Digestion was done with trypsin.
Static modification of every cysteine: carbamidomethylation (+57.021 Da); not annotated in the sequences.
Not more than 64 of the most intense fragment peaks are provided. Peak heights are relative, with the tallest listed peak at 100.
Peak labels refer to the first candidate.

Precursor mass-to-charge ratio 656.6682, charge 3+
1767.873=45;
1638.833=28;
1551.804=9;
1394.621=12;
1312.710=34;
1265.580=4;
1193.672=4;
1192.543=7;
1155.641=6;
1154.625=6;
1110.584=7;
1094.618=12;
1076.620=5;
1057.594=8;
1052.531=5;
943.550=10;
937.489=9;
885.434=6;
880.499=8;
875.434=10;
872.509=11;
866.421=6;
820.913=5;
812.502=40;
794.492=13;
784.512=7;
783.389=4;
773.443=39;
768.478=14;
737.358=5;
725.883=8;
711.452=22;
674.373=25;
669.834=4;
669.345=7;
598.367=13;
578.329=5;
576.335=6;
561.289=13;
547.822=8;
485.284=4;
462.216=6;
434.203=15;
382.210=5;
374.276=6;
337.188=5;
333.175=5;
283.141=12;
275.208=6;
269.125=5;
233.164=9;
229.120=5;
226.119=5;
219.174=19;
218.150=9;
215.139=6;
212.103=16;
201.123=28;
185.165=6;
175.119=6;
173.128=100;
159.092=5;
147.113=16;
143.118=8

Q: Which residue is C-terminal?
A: K (lysine).

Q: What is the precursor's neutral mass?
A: The calculation (m/z − 1.00728) × 3 returns 1966.983 Da.

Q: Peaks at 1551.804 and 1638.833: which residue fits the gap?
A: Between the peaks lies a gap of 87.029, matching serine (S), for which the residue mass is 87.032.

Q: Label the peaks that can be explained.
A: y1 +K 147.11, y2 +K 275.21, y3 +V 374.28, y5 +SD 576.34, y11++ 669.35, y12++ +L 725.88, y13 +T 1551.80, y14 +S 1638.83, y15 +E 1767.87, b2 +SI 201.12, y15-H2O++ 875.43, a2 173.13

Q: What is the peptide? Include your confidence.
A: {"SIESTLDDLFRN(deam)SDVKK": "95%"}

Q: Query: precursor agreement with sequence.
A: The expected m/z is 656.6689, making the error -1.0 ppm.

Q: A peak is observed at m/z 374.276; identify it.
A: m/z 374.276 is due to y3, that is, the last 3 residues (VKK), charge 1+.

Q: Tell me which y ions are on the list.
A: y1, y2, y3, y5, y11, y12, y13, y14 and y15.

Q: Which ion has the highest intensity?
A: That's a2 at m/z 173.128, in other words the first 2 residues (SI), charge 1+, minus CO.